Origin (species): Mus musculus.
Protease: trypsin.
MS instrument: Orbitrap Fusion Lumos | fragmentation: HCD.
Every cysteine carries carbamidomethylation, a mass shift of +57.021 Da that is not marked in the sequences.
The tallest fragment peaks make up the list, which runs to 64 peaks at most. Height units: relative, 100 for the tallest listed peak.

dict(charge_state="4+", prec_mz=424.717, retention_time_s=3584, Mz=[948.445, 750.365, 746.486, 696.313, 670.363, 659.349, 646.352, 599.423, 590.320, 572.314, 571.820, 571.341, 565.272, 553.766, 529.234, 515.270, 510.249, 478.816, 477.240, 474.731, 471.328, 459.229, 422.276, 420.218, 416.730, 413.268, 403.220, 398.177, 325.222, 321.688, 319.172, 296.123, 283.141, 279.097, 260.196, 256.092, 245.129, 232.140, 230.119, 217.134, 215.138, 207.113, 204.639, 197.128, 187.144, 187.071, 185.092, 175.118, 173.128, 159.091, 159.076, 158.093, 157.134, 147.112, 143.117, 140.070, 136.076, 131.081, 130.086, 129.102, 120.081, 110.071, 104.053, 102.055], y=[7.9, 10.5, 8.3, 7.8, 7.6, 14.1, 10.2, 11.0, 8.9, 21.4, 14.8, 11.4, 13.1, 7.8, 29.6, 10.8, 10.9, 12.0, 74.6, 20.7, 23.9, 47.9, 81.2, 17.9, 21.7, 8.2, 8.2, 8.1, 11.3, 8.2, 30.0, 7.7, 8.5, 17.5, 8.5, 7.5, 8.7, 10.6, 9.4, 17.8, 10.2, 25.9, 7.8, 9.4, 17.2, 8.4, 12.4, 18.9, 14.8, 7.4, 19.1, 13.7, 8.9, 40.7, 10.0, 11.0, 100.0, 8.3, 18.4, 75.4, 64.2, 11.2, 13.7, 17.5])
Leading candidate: KHGISFYDASLGTSGR
Estimated probability: 99%
Not ruled out: none
Modified residues: none
Elemental formula: C74H114N22O24
Monoisotopic mass: 1694.8376 Da
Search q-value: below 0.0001
Protein's organism: Mus musculus
Measured neutral mass: 1694.839 Da
Identified fragments: {"110.071": "Imm-H", "120.081": "Imm-F", "131.081": "int AS-CO", "136.076": "Imm-Y", "158.093": "y1-NH3", "159.076": "int AS", "175.118": "y1", "187.071": "int DA", "230.119": "y5-H2O 2+", "232.140": "y2", "279.097": "int YD", "319.172": "y3", "420.218": "y4", "459.229": "y5-H2O", "474.731": "b8 2+", "477.240": "y5", "510.249": "b9 2+", "553.766": "b10 2+", "572.314": "y6-H2O", "590.320": "y6", "659.349": "y7-H2O", "670.363": "b6"}